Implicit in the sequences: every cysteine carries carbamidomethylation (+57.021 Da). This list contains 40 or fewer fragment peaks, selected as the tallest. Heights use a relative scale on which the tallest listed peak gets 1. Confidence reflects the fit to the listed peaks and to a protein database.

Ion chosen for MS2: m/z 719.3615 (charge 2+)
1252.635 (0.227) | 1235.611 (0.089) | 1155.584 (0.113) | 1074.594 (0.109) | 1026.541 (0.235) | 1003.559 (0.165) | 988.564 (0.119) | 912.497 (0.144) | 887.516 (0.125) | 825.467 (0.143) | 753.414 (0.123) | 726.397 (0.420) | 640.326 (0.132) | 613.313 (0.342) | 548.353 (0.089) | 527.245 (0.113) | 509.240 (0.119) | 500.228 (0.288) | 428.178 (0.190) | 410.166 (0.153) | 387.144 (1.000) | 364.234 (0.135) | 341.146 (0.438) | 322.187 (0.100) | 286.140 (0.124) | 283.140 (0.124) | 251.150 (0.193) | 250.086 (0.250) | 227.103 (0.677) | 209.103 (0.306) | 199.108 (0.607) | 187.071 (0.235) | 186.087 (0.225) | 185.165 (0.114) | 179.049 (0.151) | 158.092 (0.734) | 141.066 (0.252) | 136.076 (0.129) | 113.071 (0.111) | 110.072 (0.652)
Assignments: 179.05 is y1 +C | 250.09 is y2 +A | 387.14 is y3 +H | 500.23 is y4 +L | 613.31 is y5 +L | 726.40 is y6 +I | 825.47 is y7 +V | 912.50 is y8 +S | 1026.54 is y9 +N | 1155.58 is y10 +E | 1252.64 is y11 +P | 186.09 is b2 +NA | 283.14 is b3 +P | 1235.61 is y11-NH3 | 158.09 is a2 | 199.11 is PE-CO internal | 209.10 is HA internal | 227.10 is PE internal | 251.15 is LH internal | 322.19 is LHA internal | 341.15 is PEN internal | 364.23 is LLH internal | 428.18 is PENS internal | 527.25 is PENSV internal | 640.33 is PENSVI internal | 110.07 is H immonium
Best candidate: NAPENSVILLHAC - 0.99
Modified residues: only the fixed ones
Formula: C61H100N18O20S
Theoretical neutral mass: 1436.7082 Da
Explained intensity: 80%
Cleavages seen: 11 of 12
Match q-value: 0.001
Measured neutral mass: 1436.708 Da
Order taken from the database: N1-A2

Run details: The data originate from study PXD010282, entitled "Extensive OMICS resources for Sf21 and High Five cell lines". Organisms in this study: Spodoptera frugiperda and Trichoplusia ni. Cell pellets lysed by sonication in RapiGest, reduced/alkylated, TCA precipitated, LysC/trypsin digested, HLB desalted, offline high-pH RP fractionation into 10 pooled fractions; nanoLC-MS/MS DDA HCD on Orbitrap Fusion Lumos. Experimental condition: strain: Sf21; material: cells; extract: tryptic peptides, high pH reversed-phase prefractionated; method: MaxQuant Andromeda peak list, HCD FTMS. Peptides were generated by digestion with trypsin. Multiply charged fragments may be listed at their singly charged m/z, since the data were charge-deconvoluted.